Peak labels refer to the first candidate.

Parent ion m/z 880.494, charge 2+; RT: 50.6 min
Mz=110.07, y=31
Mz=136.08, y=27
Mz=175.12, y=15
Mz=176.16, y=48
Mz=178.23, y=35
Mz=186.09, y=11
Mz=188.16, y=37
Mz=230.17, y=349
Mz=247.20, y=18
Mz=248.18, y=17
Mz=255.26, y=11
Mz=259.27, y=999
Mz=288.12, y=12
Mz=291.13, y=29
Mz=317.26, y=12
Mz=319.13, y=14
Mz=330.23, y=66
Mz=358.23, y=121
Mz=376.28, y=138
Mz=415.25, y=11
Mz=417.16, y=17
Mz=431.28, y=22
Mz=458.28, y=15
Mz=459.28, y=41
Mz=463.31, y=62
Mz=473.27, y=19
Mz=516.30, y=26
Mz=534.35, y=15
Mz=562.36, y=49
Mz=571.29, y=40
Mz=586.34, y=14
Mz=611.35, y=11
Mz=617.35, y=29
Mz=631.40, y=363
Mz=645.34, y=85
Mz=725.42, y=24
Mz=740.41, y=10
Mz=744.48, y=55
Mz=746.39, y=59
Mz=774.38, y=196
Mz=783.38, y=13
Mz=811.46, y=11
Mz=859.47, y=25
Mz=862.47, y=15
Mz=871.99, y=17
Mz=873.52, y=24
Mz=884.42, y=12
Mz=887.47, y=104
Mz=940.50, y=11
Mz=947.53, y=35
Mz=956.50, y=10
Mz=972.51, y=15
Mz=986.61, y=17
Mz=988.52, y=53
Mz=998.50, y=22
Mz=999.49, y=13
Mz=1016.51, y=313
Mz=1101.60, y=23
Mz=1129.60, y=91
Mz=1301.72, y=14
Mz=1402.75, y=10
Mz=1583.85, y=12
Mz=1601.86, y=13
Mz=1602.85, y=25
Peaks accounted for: 230.17 is cleaved tag, 288.12 is internal-TGE, 330.23 is a1, 358.23 is b1, 376.28 is y1, 417.16 is internal-TGEE, 431.28 is a2, 459.28 is b2, 463.31 is y2, 516.30 is b3, 534.35 is y3, 617.35 is a4, 631.40 is y4, 645.34 is b4, 744.48 is y5, 746.39 is a5, 774.38 is b5, 859.47 is a6, 871.99 is precursor-NH3++, 873.52 is y6, 887.47 is b6, 986.61 is y7, 988.52 is a7, 998.50 is b7-H2O, 999.49 is b7-NH3, 1016.51 is b7, 1101.60 is a8, 1129.60 is b8, 1301.72 is y10, 1402.75 is y11
Match: (+229.16)-QTGEEIEIPASK(+229.16)
ID confidence: confident
Alternative assignments: nothing close
Modified residues: a TMT 6/10/11-plex tag on the N-terminus and a TMT 6/10/11-plex tag on K12; Monoisotopic mass: 1758.9769 Da; Explained intensity: 59%; Bonds covered: 11 of 11; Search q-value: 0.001; Protein: DNA-binding protein HU 1 (hbs, P08821); Protein positions: 64-75; Taxon: Bacillus subtilis; Measured neutral mass: 1758.973 Da; Cleavage: one end was not made by the enzyme; Stretches of unproven order: none

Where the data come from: Sampled organism(s): Bacillus subtilis PY79. Recorded for this sample: strain: PY79; material: mature spores; extract: high pH reversed-phase peptide fraction; fraction: 2. The protease used was trypsin. Measurements were performed with Orbitrap Fusion as the instrument.